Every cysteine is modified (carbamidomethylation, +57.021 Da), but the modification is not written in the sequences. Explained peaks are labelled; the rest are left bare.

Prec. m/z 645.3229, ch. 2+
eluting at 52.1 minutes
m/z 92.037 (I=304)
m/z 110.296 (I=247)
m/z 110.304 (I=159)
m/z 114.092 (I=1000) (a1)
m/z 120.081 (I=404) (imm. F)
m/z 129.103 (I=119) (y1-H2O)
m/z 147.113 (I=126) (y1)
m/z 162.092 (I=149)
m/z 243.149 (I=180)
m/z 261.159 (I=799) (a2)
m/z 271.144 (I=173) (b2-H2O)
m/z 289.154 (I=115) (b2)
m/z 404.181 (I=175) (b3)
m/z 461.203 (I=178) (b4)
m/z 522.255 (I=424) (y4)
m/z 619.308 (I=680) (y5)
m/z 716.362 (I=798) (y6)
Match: [Acetyl]-VFDGIPPPYDK
Estimated probability: 90%
Calculated mass: 1288.6340 Da; Precursor error: -2.1 ppm; Share of listed intensity explained: 83%; Precursor neutral mass: 1288.631 Da

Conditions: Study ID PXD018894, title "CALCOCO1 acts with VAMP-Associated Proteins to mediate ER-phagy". Organism(s): Homo sapiens. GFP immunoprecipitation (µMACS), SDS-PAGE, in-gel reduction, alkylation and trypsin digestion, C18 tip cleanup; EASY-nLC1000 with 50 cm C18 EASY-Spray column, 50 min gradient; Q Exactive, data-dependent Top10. Conditions of this sample: strain: Flp-In T-REx HEK293; material: cell lysate; genotype: stable expression of EGFP-CALCOCO1; treatment: bait: EGFP-CALCOCO1; extract: GFP immunoprecipitate. Protease for the digest: trypsin. Peptides were fragmented with HCD and the spectra were recorded on Q Exactive.